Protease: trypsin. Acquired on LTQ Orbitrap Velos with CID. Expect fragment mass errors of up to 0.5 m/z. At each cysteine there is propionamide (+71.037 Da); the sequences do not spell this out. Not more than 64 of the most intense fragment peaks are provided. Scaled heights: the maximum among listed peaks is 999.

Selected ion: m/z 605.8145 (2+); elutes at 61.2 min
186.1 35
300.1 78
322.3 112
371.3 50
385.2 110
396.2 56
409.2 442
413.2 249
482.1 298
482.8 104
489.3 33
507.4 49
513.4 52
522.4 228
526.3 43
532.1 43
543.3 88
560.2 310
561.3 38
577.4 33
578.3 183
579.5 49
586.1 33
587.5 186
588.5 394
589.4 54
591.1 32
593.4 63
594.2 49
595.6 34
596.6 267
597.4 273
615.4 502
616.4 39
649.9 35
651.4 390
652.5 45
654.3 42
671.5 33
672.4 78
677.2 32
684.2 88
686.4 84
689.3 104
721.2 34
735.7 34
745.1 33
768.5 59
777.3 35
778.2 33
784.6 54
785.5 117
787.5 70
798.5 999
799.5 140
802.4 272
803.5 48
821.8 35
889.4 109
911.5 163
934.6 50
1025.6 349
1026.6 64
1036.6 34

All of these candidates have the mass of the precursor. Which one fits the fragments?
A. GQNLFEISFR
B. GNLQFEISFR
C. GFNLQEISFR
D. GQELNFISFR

A, peptide GQNLFEISFR.

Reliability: 0.99
What each peak is: 186.1 b2; 300.1 b3; 322.3 y2; 385.2 a4; 396.2 b4-NH3; 409.2 y3; 413.2 b4; 513.4 y8^2+; 522.4 y4; 543.3 b5-NH3; 560.2 b5; 561.3 b5 M+1; 577.4 y9^2+; 651.4 y5; 652.5 y5 M+1; 672.4 b6-NH3; 689.3 b6; 785.5 b7-NH3; 798.5 y6; 799.5 y6 M+1; 802.4 b7; 803.5 b7 M+1; 889.4 b8; 911.5 y7; 1025.6 y8; 1026.6 y8 M+1; 1036.6 b9